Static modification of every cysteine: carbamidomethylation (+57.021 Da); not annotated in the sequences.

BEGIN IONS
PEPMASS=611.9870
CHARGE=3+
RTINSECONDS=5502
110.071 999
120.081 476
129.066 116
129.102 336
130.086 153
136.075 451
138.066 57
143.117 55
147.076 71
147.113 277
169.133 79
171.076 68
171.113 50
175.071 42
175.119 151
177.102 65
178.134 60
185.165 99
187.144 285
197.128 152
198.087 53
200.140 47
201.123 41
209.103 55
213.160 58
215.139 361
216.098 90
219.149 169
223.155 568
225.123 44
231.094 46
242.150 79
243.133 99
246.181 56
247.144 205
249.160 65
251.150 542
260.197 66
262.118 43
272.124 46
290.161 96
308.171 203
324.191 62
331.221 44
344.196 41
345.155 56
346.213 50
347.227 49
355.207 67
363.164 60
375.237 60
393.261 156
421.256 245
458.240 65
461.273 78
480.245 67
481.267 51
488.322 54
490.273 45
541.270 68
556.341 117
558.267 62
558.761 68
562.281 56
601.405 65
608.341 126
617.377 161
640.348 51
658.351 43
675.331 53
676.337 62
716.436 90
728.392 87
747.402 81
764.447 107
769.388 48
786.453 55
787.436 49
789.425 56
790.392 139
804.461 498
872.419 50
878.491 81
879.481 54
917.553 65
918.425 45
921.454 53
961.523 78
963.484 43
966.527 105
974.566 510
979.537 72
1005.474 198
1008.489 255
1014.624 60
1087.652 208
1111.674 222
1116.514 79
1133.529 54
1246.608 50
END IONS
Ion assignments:
* 147.11 = y1 +K
* 355.21 = y3 +HA
* 790.39 = y7
* 918.43 = y8 +Q
* 1005.47 = y9 +S
* 1133.53 = y10 +Q
* 1246.61 = y11 +I
* 243.13 = b2 +EI
* 129.10 = y1-H2O
* 130.09 = y1-NH3
* 200.14 = y2-H2O
* 201.12 = y2-NH3
* 1116.51 = y10-NH3
* 558.27 = y10-H2O++
* 558.76 = y10-NH3++
* 225.12 = b2-H2O
* 324.19 = b3-H2O
* 215.14 = a2
* 346.21 = int VFV
* 110.07 = Imm-H
* 120.08 = Imm-F
Leading candidate: EIVFVIQSQSNSFHAK - 0.99
Molecular formula: C83H128N22O25; Mass error: -1.6 ppm; Protein match: Beta-1,3-glucosyltransferase (B3glct, Q8BHT6); Measured neutral mass: 1832.939 Da; Order taken from the database: E1-I2, V3-V5, S10-F13, H14-A15
Apparently also in the isolation window: HLGLPVFNTVK [z=2] - y2 246.18, b2 251.15, b3 308.17, y3 347.23, b4 421.26, y4 461.27, y5 608.34, b6 617.38, b7 764.45, y7 804.46, b8 878.49, y9 974.57, b9 979.54, y10 1087.65

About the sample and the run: Sampled organism(s): Mus musculus. Digestion of the proteins employed trypsin. Fragment spectra were generated by HCD and measured on Orbitrap Exploris 480.